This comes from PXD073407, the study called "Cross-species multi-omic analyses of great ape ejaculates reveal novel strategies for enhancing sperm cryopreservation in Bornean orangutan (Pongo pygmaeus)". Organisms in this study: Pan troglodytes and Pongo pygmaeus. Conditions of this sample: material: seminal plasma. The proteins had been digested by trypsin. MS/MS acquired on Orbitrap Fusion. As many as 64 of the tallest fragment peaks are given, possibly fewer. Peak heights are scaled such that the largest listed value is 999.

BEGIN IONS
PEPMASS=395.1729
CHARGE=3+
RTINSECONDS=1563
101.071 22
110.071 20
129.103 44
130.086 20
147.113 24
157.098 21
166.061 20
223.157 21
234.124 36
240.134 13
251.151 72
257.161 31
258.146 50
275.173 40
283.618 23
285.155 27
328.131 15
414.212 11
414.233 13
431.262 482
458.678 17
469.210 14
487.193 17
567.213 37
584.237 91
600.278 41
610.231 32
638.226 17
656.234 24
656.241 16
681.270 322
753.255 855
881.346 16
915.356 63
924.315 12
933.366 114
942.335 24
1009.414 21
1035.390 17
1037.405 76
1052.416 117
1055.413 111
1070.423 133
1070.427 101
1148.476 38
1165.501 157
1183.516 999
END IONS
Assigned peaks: none
Proposed peptides: unknown
Neutral mass: 1182.497 Da